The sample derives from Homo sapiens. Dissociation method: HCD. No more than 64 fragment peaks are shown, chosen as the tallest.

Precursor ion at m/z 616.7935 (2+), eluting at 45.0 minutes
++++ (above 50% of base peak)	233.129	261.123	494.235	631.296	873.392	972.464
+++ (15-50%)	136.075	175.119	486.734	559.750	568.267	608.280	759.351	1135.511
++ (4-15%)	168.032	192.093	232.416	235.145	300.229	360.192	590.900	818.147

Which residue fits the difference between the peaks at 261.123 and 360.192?
The two peaks differ by 99.069; this matches valine (V), residue mass 99.068.

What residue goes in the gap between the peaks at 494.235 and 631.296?
The gap equals 137.061 and corresponds to histidine (H), which has a residue mass of 137.059.

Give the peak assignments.
y(1) +R: 175.119
y(4) +GFN[+0.9840]: 494.235
y(5) +H: 631.296
y(6) +Q: 759.351
y(7) +N: 873.392
y(8) +V: 972.464
y(8)(2+): 486.734
y(9)(2+) +Y: 568.267
b(2) +PY: 261.123
b(3) +V: 360.192
y(9)-NH3(2+): 559.750
a(2): 233.129
precursor-NH3(2+): 608.280
imm. Y: 136.075

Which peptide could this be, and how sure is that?
PYVNQHGFN[+0.9840]R
Confidence: near certain

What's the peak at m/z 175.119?
The identity of the m/z 175.119 peak is y(1): the last residue (R), charge 1+.